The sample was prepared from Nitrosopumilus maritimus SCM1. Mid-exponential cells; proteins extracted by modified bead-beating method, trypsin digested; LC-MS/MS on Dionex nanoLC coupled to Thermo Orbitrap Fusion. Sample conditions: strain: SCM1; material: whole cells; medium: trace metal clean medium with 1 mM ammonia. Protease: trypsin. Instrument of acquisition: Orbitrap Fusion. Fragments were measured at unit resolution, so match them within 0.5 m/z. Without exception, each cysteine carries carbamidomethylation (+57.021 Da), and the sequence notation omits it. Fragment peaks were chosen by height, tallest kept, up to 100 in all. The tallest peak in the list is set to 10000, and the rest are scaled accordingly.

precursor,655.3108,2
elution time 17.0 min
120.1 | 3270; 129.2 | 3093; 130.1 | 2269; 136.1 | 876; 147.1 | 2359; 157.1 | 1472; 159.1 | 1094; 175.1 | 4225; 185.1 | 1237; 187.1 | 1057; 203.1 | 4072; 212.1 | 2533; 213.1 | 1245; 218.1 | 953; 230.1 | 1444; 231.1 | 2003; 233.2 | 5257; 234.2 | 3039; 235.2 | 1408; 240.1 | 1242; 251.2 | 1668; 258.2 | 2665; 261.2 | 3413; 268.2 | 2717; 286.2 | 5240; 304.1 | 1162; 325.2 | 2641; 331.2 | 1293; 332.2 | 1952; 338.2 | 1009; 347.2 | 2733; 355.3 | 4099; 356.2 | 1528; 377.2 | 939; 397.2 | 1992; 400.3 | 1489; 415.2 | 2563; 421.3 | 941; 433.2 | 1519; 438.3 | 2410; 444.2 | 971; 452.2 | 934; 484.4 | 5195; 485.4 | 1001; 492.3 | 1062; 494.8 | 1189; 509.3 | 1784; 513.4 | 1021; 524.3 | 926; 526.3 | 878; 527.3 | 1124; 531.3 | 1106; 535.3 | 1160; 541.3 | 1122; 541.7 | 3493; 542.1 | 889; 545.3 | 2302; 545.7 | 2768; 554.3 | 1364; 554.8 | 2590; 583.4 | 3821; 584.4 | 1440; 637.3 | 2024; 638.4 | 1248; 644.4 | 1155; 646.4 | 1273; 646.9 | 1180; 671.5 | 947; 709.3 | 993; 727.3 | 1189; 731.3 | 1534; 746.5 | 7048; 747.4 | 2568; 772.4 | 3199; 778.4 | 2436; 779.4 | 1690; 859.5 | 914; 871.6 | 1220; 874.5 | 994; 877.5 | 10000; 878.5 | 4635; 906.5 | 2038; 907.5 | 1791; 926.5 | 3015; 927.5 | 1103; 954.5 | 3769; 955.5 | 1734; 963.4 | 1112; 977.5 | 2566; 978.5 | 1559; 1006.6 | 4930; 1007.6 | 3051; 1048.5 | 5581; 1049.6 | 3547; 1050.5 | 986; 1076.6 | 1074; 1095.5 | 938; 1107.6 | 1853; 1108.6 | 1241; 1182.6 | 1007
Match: DSTEMYVHLSK
Est. probability: 99%
Modifications: none; Theoretical neutral mass: 1308.6020 Da; Matched intensity: 38%; Backbone bonds with an ion: 8 of 10; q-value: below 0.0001; Protein match: FeS assembly protein SufB (Nmar_0495, A9A1A5); Organism: Nitrosopumilus maritimus; Order not shown by the fragments: D1-S2, L9-S10
Peak identities:
* 147.1 = y1
* 347.2 = y3
* 484.4 = y4
* 583.4 = y5
* 746.5 = y6
* 877.5 = y7
* 1006.6 = y8
* 1107.6 = y9
* 554.3 = y9²⁺
* 203.1 = b2
* 304.1 = b3
* 433.2 = b4
* 727.3 = b6
* 963.4 = b8
* 129.2 = y1-H2O
* 859.5 = y7-H2O
* 185.1 = b2-H2O
* 286.2 = b3-H2O
* 415.2 = b4-H2O
* 709.3 = b6-H2O
* 175.1 = a2
* 646.4 = p-H2O²⁺
* 136.1 = immonium Y
* 485.4 = y4 M+1
* 584.4 = y5 M+1
* 747.4 = y6 M+1
* 878.5 = y7 M+1
* 1007.6 = y8 M+1
* 1108.6 = y9 M+1